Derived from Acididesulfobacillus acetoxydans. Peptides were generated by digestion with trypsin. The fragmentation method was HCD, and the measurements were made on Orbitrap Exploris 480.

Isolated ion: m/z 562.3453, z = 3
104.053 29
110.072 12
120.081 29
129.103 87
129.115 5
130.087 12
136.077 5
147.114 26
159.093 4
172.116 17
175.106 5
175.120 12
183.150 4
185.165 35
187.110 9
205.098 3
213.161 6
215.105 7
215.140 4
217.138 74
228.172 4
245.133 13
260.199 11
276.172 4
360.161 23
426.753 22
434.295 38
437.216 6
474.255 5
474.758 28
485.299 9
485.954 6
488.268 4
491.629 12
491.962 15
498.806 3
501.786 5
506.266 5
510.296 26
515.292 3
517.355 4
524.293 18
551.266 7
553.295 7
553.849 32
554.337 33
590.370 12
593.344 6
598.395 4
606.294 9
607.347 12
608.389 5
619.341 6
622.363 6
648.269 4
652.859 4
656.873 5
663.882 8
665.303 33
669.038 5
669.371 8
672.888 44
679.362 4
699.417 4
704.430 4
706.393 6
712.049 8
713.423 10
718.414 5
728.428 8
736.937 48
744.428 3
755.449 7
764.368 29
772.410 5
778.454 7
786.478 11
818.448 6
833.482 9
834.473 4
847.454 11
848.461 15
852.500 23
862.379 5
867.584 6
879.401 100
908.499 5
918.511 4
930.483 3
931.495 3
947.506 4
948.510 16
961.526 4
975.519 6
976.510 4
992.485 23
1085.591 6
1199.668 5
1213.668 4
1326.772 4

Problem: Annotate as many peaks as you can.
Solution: 147.114 -> y(1) +K, 260.199 -> y(2) +I, 598.395 -> y(6), 867.584 -> y(8) +LR, 434.295 -> y(8)^2, 622.363 -> y(11)^2 +NFD, 672.888 -> y(12)^2 +T, 736.937 -> y(13)^2 +K, 491.629 -> y(13)^3, 786.478 -> y(14)^2 +V, 213.161 -> b(2) +LV, 818.448 -> b(7), 656.873 -> b(12)^2, 713.423 -> b(13)^2 +I, 129.103 -> y(1)-18, 130.087 -> y(1)-17, 1326.772 -> y(12)-18, 663.882 -> y(12)-18^2, 728.428 -> y(13)-17^2, 185.165 -> a(2), 120.081 -> Imm-F, 129.115 -> Imm-R, 491.962 -> y(13)^3 M+1

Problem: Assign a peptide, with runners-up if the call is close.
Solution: LVKTNFDLRPAGIIK (prob. 99%)
Probable second peptide in the scan: MLDVNNFDR, charge 2, m/z 562.27; its peaks: 175.120 -> y(1), 245.133 -> b(2), 360.161 -> b(3), 437.216 -> y(3), 665.303 -> y(5), 764.368 -> y(6), 879.401 -> y(7), 992.485 -> y(8)